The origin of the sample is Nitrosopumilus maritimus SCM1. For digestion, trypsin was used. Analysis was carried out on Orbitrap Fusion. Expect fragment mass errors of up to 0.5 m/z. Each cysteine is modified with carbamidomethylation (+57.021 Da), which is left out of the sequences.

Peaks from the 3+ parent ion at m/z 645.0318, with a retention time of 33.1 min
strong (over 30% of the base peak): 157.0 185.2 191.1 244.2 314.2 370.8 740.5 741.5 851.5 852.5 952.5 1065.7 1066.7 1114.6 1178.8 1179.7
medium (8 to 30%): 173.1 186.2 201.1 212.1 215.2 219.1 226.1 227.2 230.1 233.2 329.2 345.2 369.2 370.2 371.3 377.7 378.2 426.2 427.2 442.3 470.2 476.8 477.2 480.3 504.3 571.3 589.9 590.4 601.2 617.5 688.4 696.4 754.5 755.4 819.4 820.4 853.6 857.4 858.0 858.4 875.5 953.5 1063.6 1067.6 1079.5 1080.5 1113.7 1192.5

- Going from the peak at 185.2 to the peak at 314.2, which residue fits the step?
  The match is glutamate (E): gap 129.0, residue mass 129.0.

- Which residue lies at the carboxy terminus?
  K, lysine.

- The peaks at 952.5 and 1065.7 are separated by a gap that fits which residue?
  Delta = 113.2; match: leucine or isoleucine (L/I) (residue mass 113.1).

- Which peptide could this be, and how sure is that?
  LAELDNVILTPHIGAQTK, probability 99%

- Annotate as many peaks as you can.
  {"b2": 185.2, "b3": 314.2, "y9++": 476.8, "y5": 504.3, "y11++": 589.9, "y6": 617.5, "y13++": 696.4, "y7": 754.5, "y8": 851.5, "y8 13C": 852.5, "y9": 952.5, "y9 13C": 953.5, "y10": 1065.7, "y10 13C": 1066.7, "y11": 1178.8}

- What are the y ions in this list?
  y5, y6, y7, y8, y9, y10, y11 and y13.

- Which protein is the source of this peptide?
  D-isomer specific 2-hydroxyacid dehydrogenase NAD-binding (Nmar_1258, A9A1H5), residues 271 to 288.

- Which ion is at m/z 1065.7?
  m/z 1065.7 is assigned as y10, that is, the last 10 residues (LTPHIGAQTK), charge 1+.

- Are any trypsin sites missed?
  Missed cleavages: none.